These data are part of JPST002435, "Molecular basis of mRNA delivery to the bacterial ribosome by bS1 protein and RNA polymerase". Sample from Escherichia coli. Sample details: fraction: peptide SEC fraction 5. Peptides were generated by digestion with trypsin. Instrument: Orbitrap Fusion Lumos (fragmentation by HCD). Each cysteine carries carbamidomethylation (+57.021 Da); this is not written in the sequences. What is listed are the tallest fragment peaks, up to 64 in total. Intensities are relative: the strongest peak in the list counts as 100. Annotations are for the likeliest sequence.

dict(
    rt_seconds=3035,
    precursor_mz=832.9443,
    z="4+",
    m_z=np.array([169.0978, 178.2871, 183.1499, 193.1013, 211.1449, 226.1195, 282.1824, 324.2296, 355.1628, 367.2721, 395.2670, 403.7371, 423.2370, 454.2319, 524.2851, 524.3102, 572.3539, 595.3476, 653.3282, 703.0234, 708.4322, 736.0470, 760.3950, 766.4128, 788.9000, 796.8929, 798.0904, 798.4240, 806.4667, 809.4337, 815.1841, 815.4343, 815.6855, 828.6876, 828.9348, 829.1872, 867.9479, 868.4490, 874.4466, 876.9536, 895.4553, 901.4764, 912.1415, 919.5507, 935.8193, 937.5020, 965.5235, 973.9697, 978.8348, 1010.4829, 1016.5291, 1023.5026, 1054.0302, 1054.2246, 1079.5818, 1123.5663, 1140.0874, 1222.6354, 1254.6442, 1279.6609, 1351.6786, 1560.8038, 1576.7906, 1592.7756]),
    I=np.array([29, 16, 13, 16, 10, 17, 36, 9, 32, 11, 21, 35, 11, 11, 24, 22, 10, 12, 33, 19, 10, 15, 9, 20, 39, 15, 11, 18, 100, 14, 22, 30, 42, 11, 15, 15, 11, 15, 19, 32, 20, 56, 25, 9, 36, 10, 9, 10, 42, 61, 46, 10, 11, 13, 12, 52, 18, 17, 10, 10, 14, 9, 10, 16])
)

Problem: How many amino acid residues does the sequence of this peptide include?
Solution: The peptide has 30 residues.

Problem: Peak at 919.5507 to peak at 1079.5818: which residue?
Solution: They sit 160.0311 apart, and that matches cysteine (C) with carbamidomethylation (residue mass 160.0306).

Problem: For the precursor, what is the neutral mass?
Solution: Taking the proton mass 1.00728 off the m/z and then multiplying by 4 gives 3327.748 Da.

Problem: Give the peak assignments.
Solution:
y5 572.3539
y7 +PH 806.4667
y7 2+ 403.7371
y8 +I 919.5507
y9 +C 1079.5818
y11 +AE 1279.6609
y14 2+ +PIQ 809.4337
y16 2+ +PS 901.4764
y17 2+ +K 965.5235
y20 2+ +GYE 1140.0874
y20 3+ 760.3950
y21 3+ +L 798.0904
y23 3+ +ND 874.4466
y24 3+ +L 912.1415
y25 3+ +A 935.8193
y26 3+ +E 978.8348
y27 3+ +L 1016.5291
y28 3+ +I 1054.2246
y29 4+ +P 815.1841
b2 +AP 169.0978
b3 +I 282.1824
b4 +L 395.2670
b5 +E 524.3102
b6 +A 595.3476
b7 +L 708.4322
b9 +ND 937.5020
a4 367.2721
precursor-NH3 4+ 828.6876
internal-PI-CO 183.1499
internal-PI 211.1449
internal-PIL 324.2296
y21 3+ 13C 798.4240
y29 4+ 13C 815.4343
y29 4+ 13C2 815.6855
precursor-NH3 4+ 13C 828.9348
precursor-NH3 4+ 13C2 829.1872

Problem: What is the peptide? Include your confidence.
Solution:
* APILEALNDLGYEKPSPIQAECIPHLLNGR	99%